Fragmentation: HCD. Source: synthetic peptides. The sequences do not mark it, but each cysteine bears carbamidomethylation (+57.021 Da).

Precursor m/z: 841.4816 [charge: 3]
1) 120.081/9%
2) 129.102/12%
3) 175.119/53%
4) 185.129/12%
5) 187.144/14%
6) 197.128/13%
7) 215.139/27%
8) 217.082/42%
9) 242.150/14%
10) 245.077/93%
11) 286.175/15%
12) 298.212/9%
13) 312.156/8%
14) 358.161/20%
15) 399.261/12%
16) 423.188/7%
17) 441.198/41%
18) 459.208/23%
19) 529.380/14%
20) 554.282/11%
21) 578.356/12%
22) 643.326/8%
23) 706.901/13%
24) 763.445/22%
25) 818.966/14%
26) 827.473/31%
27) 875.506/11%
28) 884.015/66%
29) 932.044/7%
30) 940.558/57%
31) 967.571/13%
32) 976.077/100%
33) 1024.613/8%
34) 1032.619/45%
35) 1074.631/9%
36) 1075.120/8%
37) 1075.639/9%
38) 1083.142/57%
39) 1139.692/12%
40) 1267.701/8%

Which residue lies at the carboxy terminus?
That is arginine (R).

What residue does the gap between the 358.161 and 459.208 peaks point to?
The gap comes to 101.047. The residue that fits is threonine (T), residue mass 101.048.

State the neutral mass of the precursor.
The m/z less the proton mass (1.00728), all multiplied by 3, is 2521.423 Da.

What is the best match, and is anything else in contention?
#1 DEITLAILQLQENNRLEILKR | 99%

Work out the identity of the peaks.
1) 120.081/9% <?>
2) 129.102/12% <?>
3) 175.119/53% <y1>
4) 185.129/12% <internal LA>
5) 187.144/14% <internal IT-CO>
6) 197.128/13% <internal IT-H2O>
7) 215.139/27% <internal IT>
8) 217.082/42% <a2>
9) 242.150/14% <internal LQ>
10) 245.077/93% <b2>
11) 286.175/15% <internal TLA>
12) 298.212/9% <internal LAI>
13) 312.156/8% <?>
14) 358.161/20% <b3>
15) 399.261/12% <internal ITLA>
16) 423.188/7% <?>
17) 441.198/41% <b4-H2O>
18) 459.208/23% <b4>
19) 529.380/14% <y4>
20) 554.282/11% <b5-H2O>
21) 578.356/12% <y9²⁺>
22) 643.326/8% <b6>
23) 706.901/13% <y11²⁺>
24) 763.445/22% <y12²⁺>
25) 818.966/14% <y13-NH3²⁺>
26) 827.473/31% <y13²⁺>
27) 875.506/11% <y14-NH3²⁺>
28) 884.015/66% <y14²⁺>
29) 932.044/7% <y15-NH3²⁺>
30) 940.558/57% <y15²⁺>
31) 967.571/13% <y16-NH3²⁺>
32) 976.077/100% <y16²⁺>
33) 1024.613/8% <?>
34) 1032.619/45% <y17²⁺>
35) 1074.631/9% <y18-NH3²⁺>
36) 1075.120/8% <?>
37) 1075.639/9% <?>
38) 1083.142/57% <y18²⁺>
39) 1139.692/12% <y19²⁺>
40) 1267.701/8% <y10-NH3>

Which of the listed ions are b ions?
b2, b3, b4 and b6.